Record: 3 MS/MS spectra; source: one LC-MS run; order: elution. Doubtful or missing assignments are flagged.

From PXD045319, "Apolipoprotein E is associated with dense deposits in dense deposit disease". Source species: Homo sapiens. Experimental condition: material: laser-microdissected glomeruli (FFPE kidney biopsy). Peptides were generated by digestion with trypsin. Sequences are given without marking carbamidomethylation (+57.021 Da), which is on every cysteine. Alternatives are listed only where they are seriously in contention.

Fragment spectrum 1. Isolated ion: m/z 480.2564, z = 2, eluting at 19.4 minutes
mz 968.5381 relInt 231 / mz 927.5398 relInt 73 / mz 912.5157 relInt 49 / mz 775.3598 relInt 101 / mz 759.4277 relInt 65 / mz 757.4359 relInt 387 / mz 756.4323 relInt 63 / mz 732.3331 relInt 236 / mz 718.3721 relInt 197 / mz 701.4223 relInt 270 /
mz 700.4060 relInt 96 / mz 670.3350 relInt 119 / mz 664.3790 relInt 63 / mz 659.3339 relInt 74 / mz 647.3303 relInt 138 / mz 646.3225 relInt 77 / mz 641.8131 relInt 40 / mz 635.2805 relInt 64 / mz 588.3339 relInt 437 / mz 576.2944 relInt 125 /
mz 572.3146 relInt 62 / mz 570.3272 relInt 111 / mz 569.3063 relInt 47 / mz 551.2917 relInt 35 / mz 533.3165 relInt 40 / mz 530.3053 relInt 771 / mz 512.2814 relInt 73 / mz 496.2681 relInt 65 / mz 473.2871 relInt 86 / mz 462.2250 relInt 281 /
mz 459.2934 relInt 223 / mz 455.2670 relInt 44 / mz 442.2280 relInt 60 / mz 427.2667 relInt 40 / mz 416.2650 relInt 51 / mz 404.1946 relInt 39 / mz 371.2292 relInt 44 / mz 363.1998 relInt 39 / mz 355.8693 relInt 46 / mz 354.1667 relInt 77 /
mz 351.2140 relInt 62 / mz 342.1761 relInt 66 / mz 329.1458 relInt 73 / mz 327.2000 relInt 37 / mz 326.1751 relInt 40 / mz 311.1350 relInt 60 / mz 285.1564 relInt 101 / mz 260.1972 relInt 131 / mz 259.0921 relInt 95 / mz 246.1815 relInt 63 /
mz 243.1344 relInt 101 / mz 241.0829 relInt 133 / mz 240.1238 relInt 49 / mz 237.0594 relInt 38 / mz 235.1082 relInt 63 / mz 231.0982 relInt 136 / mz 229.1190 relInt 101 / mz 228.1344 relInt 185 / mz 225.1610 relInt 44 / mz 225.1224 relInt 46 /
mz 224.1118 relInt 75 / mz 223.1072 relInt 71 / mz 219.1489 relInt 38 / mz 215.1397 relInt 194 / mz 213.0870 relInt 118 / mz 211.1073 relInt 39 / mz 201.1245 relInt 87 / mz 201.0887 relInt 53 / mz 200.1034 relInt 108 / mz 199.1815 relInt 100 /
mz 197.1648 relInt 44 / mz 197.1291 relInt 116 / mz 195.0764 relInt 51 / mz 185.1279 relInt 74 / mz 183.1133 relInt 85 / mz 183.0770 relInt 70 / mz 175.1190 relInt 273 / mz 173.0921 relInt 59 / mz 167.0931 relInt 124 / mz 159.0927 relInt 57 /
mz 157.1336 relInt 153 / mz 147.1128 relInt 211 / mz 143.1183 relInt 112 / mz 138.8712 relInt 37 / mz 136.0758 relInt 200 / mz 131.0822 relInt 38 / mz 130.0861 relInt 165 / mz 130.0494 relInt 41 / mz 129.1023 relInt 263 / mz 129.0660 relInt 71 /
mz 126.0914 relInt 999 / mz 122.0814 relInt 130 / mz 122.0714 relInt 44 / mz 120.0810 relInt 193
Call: EEIEAQIK 80%
Peak labels: y(1)-H2O = 129.10, y(1)-NH3 = 130.09, y(1) = 147.11, a(2) = 231.10, b(2)-H2O = 241.08, b(2) = 259.09, y(2) = 260.20, y(6)++ = 351.21, b(3)-H2O = 354.17, y(3)-NH3 = 371.23, y(4) = 459.29, y(5)-H2O = 570.33, y(5) = 588.33, y(6) = 701.42

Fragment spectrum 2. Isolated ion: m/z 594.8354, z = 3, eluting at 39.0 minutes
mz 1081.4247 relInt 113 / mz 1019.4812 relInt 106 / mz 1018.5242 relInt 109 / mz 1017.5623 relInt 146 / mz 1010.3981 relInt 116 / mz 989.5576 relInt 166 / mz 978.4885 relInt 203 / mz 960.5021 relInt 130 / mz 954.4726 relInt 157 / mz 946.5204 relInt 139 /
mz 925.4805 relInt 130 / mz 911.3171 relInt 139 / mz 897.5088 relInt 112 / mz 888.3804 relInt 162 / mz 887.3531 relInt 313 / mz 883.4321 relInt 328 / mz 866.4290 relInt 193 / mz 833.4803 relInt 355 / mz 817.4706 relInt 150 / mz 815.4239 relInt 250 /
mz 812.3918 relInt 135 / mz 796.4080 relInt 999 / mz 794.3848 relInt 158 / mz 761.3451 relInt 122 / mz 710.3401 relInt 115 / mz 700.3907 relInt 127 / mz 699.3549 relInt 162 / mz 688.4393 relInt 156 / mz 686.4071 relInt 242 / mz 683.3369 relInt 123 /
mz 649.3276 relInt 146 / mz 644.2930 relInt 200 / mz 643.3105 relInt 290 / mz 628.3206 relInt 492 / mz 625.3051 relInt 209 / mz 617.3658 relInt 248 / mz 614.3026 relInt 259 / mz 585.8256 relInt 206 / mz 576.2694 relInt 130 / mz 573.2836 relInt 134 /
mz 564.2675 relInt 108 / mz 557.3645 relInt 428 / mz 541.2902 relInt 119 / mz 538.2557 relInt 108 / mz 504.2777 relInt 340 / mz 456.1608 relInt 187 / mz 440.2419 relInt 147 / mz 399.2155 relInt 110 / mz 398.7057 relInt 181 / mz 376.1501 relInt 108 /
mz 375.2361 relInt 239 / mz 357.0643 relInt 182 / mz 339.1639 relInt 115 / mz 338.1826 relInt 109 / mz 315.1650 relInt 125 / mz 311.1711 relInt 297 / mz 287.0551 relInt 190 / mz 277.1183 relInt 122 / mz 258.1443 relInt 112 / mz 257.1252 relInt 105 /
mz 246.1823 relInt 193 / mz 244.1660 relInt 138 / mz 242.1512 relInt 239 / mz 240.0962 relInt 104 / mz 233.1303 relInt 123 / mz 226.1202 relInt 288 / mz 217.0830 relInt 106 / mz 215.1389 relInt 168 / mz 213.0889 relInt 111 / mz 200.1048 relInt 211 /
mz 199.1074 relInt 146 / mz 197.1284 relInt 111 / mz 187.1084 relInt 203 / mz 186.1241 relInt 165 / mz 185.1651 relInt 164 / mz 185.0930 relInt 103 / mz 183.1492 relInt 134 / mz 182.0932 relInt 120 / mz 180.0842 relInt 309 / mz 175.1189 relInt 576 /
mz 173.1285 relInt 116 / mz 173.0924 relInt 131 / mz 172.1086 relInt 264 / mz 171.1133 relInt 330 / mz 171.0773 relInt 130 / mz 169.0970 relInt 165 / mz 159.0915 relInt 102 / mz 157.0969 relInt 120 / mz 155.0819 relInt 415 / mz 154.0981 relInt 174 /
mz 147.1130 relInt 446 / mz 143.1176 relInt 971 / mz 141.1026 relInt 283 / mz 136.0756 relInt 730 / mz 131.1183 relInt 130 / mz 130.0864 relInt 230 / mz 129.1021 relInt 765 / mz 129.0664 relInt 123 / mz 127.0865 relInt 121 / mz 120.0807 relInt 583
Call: not identified

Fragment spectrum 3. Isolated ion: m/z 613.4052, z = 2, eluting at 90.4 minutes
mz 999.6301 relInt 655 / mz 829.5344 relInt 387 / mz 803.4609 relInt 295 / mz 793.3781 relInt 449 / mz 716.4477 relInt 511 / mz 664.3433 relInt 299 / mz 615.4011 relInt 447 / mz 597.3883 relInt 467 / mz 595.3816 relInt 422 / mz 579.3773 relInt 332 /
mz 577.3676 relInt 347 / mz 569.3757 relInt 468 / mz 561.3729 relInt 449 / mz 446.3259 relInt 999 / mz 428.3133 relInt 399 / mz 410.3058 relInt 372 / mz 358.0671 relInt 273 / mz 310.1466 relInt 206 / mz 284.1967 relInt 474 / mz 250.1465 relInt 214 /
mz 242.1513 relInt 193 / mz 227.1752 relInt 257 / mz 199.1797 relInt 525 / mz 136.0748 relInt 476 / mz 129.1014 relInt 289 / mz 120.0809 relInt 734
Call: LLGLLFPLLAR 95%
Mods: none | Chemical formula: C61H104N14O12 | Theoretical neutral mass: 1224.7958 Da | Precursor error: +0.0 ppm | Intensity explained: 37% | Order taken from the database: P7-R11
Peak labels: immonium F = 120.08, a(2) = 199.18, b(2) = 227.18, b(3) = 284.20, y(5) = 569.38, y(6) = 716.45, y(7) = 829.53, y(9) = 999.63